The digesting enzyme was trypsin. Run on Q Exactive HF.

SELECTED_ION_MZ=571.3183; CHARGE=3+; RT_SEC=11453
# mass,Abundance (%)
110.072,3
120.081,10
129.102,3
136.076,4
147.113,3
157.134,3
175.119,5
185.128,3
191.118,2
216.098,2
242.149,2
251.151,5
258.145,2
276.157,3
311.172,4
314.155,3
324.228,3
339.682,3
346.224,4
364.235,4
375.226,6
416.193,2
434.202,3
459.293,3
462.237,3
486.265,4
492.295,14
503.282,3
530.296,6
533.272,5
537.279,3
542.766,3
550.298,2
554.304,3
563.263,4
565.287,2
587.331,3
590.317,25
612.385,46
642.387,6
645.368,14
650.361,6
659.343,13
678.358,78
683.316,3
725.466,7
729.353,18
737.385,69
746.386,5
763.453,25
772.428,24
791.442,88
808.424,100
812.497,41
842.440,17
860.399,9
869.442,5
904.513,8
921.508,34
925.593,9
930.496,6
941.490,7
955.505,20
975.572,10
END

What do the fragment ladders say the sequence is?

Precursor m/z 571.3183 at 3+ works out to 1710.933 Da neutral mass.

y ions: C-terminus first, starting mass water plus a proton (19.018):
y1 147.113: +128.095 = K
y2 276.157: +129.044 = E
y3 375.226: +99.069 = V
y4 503.282: +128.056 = Q
y5 590.317: +87.035 = S
y6 737.385: +147.068 = F
y7 808.424: +71.039 = A
y8 921.508: +113.084 = L/I
MH+ exceeds the last y ion by 790.43, corresponding to residues not identified by this step

Here is the b series, read from the N-terminus and starting from a proton (1.007):
b2 251.151: +250.144 = possibly H + L/I
b3 364.235: +113.084 = L/I
b4 492.295: +128.060 = Q
b 678.358: +186.063 = possibly W, or A + D, or E + G
b 791.442: +113.084 = L/I
b 975.572: +184.130 = possibly A + L/I

Putting the steps together: {250.144}LQ{186.063}LLAFSQVEK. This is not a full sequence. L is written for L/I.

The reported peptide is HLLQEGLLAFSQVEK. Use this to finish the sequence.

250.144: HL, 250.143 by calculation
186.063: EG, 186.064 by calculation
Calculated mass 1710.930 Da; observed 1710.933 Da.

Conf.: secure
Identified fragments: 147.113 y(1) +K | 276.157 y(2) +E | 375.226 y(3) +V | 503.282 y(4) +Q | 590.317 y(5) +S | 737.385 y(6) +F | 808.424 y(7) +A | 921.508 y(8) +L | 251.151 b(2) +HL | 364.235 b(3) +L | 492.295 b(4) +Q | 311.172 b(5) 2+ +E | 678.358 b(6) +G | 339.682 b(6) 2+ | 791.442 b(7) +L | 975.572 b(9) +LA | 129.102 y(1)-H2O | 258.145 y(2)-H2O | 346.224 b(3)-H2O | 650.361 a(6) | 763.453 a(7) | 157.134 int. LA-CO | 185.128 int. LA | 216.098 int. SQ | 242.149 int. LQ | 434.202 int. AFSQ | 462.237 int. FSQV | 110.072 imm H | 120.081 imm F